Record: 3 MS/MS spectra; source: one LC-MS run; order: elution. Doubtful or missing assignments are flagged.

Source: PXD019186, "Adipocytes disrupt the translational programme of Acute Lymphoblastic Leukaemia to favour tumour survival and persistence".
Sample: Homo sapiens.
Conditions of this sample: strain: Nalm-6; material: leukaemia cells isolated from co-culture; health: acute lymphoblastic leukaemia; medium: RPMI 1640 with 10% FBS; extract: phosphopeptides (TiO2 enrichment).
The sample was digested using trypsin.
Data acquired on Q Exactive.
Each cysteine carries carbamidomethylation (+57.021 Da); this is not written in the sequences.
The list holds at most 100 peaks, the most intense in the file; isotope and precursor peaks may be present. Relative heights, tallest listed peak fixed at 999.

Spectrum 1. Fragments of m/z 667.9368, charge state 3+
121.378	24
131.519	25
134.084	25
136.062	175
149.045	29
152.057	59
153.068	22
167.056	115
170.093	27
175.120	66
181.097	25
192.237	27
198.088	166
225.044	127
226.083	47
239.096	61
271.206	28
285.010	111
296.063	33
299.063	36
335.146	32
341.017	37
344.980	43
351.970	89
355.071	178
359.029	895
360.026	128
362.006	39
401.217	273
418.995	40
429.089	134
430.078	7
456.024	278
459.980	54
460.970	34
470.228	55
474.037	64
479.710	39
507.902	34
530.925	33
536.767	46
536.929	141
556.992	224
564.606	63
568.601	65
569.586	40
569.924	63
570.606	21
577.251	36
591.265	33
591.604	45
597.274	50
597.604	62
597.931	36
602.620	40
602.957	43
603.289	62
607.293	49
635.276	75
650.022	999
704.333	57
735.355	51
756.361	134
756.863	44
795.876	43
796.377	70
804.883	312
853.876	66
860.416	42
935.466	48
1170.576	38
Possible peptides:
1. NT[+79.9663]PSQHSHSIQHS[+79.9663]PER (very strong)
Annotation: 804.883 [y14-H3PO4^2], 401.217 [y3], 198.088 [b2-H3PO4], 756.361 [y13-H3PO4^2], 635.276 [precursor-H3PO4^3], 853.876 [y14^2], 175.120 [y1], 569.924 [y14^3+i], 470.228 [y4-H3PO4], 735.355 [y6-H3PO4], 607.293 [y5-H3PO4], 935.466 [y8-H3PO4], 536.767 [y9-H3PO4^2], 756.863 [y13-H3PO4^2+i], 569.586 [y14^3], 479.710 [b9-H3PO4^2], 577.251 [y9-NH3^2], 296.063 [b2]

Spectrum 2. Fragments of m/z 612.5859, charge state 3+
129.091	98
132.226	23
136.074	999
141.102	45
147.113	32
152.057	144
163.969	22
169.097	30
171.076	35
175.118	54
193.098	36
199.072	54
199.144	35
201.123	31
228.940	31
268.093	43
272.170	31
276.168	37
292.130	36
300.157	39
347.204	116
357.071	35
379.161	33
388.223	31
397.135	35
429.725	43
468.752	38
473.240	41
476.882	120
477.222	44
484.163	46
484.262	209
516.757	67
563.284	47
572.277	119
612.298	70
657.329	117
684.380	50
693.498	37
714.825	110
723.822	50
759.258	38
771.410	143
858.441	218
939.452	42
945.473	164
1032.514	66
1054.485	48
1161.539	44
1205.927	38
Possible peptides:
1. AGYST[+79.9663]DESSSSSLHATR (moderate)
2. AGYS[+79.9663]TDESSSSSLHATR (very weak)
The peaks do not settle the modification site.
Annotation (first sequence): 136.074 [Imm-Y], 858.441 [y8], 484.262 [y4], 945.473 [y9], 771.410 [y7], 572.277 [y11-H2O^2], 347.204 [y3], 516.757 [y10^2], 1032.514 [y10], 175.118 [y1], 723.822 [y14-H3PO4^2], 684.380 [y6], 1161.539 [y11], 429.725 [y8^2], 473.240 [y9^2], 276.168 [y2], 292.130 [b3], 379.161 [b4], 201.123 [internal-SL]

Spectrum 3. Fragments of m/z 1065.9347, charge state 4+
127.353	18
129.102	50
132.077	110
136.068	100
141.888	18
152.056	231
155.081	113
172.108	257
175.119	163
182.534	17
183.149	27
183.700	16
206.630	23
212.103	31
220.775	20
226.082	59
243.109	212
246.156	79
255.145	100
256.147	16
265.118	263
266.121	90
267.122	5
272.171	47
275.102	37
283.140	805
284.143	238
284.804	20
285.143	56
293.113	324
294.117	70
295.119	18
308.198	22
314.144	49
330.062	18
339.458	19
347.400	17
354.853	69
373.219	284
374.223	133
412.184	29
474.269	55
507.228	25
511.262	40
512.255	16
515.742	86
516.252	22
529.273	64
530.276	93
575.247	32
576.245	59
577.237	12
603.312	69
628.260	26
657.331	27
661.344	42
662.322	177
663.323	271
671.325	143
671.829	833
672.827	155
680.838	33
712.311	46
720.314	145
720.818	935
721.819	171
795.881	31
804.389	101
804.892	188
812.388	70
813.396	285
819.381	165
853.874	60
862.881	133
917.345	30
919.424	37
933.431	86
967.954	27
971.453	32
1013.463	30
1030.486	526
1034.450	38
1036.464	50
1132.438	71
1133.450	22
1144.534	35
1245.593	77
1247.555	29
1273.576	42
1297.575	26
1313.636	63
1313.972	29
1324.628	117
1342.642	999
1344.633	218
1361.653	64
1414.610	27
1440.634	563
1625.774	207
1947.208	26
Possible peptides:
1. NQATSATSEKDNDDDQS[+79.9663]DKGTYT[+79.9663]IELENPNSEEVEAR (very weak)
2. NQATSATSEKDNDDDQS[+79.9663]DKGTY[+79.9663]TIELENPNSEEVEAR (very weak)
3. NQATSATSEKDNDDDQS[+79.9663]DKGT[+79.9663]YTIELENPNSEEVEAR (very weak)
4. NQATSATSEKDNDDDQSDKGTY[+79.9663]T[+79.9663]IELENPNSEEVEAR (very weak)
The peaks do not settle the modification site.
Annotation (first sequence): 1030.486 [y9], 243.109 [b2], 819.381 [y7], 175.119 [y1], 933.431 [y8], 515.742 [y9^2], 246.156 [y2], 603.312 [y5], 226.082 [b2-NH3], 474.269 [y4], 314.144 [b3], 1273.576 [y11], 1144.534 [y10], 1013.463 [y9-NH3], 1247.555 [b12], 507.228 [y9-NH3^2]